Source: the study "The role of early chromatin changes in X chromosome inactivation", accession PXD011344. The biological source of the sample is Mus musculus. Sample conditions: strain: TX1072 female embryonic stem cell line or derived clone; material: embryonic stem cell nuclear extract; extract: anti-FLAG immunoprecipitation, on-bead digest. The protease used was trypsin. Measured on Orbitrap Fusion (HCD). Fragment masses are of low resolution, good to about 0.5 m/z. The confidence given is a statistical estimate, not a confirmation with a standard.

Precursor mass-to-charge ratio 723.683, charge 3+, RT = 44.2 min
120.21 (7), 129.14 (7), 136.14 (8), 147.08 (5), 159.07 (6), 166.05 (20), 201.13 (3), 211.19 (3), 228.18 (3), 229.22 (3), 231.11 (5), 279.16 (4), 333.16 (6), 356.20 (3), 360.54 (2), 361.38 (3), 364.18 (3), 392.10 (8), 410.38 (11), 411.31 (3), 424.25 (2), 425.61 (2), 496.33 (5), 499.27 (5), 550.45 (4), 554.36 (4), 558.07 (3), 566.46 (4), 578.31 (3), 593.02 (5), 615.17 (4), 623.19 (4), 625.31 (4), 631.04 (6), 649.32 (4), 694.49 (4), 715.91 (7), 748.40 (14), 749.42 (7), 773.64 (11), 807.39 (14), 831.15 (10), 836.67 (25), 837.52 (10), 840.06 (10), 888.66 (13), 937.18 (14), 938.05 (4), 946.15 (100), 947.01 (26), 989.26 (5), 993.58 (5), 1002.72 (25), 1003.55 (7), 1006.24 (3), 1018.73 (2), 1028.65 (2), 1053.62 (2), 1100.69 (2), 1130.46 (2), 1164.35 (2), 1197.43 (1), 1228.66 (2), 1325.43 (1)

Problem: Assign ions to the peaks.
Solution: 120.21 -> Imm-F, 136.14 -> Imm-Y, 166.05 -> y1, 211.19 -> b2-NH3, 228.18 -> b2, 279.16 -> y2, 356.20 -> b3, 410.38 -> b10+++, 550.45 -> b9++, 566.46 -> b5, 694.49 -> b6, 715.91 -> b12++, 773.64 -> b13++, 831.15 -> b14++, 888.66 -> b15++, 937.18 -> b16-H2O++, 946.15 -> b16++, 1002.72 -> b17++, 1228.66 -> b10

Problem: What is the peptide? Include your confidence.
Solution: ARKPIKYLEESDDDDDLF
Confidence: near certain, 99%

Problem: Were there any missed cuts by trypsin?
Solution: 2; cleavage was missed after R2 and K6.

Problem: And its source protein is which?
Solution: DNA topoisomerase 2-alpha (Top2a, Q01320), residues 1511 to 1528.